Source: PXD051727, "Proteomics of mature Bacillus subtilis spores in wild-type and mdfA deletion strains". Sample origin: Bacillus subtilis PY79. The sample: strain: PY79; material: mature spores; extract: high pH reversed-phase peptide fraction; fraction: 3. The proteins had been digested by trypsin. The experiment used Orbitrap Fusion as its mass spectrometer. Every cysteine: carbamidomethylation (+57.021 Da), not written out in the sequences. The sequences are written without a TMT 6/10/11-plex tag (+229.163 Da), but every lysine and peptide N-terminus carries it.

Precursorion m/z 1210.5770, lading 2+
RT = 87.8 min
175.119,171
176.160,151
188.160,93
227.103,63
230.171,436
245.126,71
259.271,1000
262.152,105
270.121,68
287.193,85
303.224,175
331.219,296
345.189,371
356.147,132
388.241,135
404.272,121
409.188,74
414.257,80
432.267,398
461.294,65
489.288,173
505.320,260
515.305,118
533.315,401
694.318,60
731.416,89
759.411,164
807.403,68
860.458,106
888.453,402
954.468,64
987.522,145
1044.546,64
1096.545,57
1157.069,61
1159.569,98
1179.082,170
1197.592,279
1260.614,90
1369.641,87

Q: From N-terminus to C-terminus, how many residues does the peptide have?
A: Residues: 20.

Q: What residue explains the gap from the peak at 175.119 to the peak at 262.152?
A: Gap of 87.033 observed, consistent with residue mass 87.032 for serine (S).

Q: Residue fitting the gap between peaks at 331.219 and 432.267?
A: Here the gap is 101.048, a match for threonine (T) with its residue mass of 101.048.

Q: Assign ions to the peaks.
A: y1 (175.12); int PE (227.10); whole tag (230.17); y2-17 (245.13); y2 (262.15); a1 (303.22); b1 (331.22); y3-64 (345.19); int PEE (356.15); a2 (404.27); y3 (409.19); b2-18 (414.26); b2 (432.27); a3 (505.32); b3-18 (515.31); b3 (533.32); y6-64 (694.32); a5 (731.42); b5 (759.41); y7-64 (807.40); a6 (860.46); b6 (888.45); y8-64 (954.47); b7 (987.52); b8 (1044.55); y10-64 (1096.55); b9 (1159.57); y11-64 (1197.59); b10 (1260.61); y13-64 (1369.64)

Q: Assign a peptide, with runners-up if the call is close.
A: TTTPEEVGDTAAFLFSDM[Oxidation]SR [99%]

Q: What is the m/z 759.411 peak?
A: m/z 759.411 is identified as b5, representing the first 5 residues (TTTPE), charge 1+.

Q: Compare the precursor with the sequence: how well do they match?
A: m/z (calc) = 1210.5781; error = -0.9 ppm.